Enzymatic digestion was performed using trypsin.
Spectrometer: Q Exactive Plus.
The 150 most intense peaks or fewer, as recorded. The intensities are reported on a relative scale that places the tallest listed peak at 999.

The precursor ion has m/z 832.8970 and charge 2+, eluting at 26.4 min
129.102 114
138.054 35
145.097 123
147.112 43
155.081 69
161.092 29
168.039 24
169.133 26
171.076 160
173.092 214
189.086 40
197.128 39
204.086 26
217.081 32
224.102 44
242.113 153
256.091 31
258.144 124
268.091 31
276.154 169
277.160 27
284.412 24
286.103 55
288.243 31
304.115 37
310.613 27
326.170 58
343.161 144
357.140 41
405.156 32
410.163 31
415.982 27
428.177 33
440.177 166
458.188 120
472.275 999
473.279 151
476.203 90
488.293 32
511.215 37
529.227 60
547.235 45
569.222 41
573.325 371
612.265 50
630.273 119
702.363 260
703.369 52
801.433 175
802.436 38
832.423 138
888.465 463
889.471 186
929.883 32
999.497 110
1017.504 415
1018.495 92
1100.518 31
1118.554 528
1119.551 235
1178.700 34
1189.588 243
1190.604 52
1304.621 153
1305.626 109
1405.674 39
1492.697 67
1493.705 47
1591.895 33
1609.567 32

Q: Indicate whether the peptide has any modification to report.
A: No, there is none to report.

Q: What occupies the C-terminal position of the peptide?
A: It is lysine (K).

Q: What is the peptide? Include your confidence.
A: {"ATSTDATESVETPVEK": "confident"}

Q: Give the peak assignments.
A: y1 (147.112); y2 (276.154); y4 (472.275); y5 (573.325); y6 (702.363); y7 (801.433); y8 (888.465); y9 (1017.504); y10 (1118.554); y11 (1189.588); y12 (1304.621); y13 (1405.674); y14 (1492.697); b2 (173.092); b5 (476.203); b6 (547.235); y1-H2O (129.102); y2-H2O (258.144); y9-H2O (999.497); b2-H2O (155.081); b3-H2O (242.113); b4-H2O (343.161); b5-H2O (458.188); b6-H2O (529.227); b7-H2O (630.273); a2 (145.097); internal-TS-CO (161.092); internal-PV-CO (169.133); internal-TS-H2O (171.076); internal-TS (189.086); internal-PV (197.128); internal-TD (217.081); internal-STD-H2O (286.103); internal-STD (304.115); internal-PVE (326.170); y2 M+1 (277.160); y4 M+1 (473.279); y6 M+1 (703.369); y7 M+1 (802.436); y8 M+1 (889.471); y10 M+1 (1119.551); y12 M+1 (1305.626); y14 M+1 (1493.705)

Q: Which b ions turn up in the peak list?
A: b2, b5 and b6.

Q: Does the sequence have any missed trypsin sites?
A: Missed cleavages: none.

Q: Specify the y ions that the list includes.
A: y1, y2, y4, y5, y6, y7, y8, y9, y10, y11, y12, y13 and y14.